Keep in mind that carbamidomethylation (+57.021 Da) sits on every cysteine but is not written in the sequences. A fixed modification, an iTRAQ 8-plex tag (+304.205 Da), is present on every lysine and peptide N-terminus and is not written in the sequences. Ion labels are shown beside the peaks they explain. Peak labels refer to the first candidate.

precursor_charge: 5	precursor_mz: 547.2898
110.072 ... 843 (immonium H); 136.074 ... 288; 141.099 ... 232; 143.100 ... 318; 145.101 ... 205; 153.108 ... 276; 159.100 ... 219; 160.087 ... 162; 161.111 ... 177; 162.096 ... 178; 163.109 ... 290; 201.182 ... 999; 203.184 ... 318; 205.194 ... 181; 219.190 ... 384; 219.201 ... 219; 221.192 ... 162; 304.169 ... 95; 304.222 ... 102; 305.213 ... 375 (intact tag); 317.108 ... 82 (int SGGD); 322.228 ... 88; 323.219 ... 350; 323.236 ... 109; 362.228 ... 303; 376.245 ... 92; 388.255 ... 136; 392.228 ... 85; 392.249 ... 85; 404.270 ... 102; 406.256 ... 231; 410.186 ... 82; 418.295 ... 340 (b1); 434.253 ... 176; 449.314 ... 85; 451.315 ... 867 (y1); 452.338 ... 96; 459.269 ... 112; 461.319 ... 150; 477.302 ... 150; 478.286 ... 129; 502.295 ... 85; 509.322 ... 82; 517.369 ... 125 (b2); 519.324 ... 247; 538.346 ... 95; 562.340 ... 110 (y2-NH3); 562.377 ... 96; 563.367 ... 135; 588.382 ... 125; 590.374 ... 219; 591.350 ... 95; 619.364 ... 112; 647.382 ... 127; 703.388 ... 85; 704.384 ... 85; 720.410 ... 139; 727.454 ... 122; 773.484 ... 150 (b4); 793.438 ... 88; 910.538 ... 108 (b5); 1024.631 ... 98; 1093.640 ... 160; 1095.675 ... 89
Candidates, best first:
#1 LVQQHLAGGGDQSESGGDIQK [0.90]
Modifications: only the fixed ones
Mass error: -8.2 ppm
Explained intensity: 24%
Bond coverage: 5 of 20
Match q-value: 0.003
Taxon: Arachis hypogaea
Order not shown by the fragments: L6-Q20

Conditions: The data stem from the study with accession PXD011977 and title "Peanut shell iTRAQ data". Species sampled: Arachis hypogaea. Recorded for this sample: run type: fraction series; material: shell; extract: high-pH reversed-phase peptide fraction; itraq channels: mixed treatment conditions. The protease here was trypsin. Mass spectrometer used: TripleTOF 5600.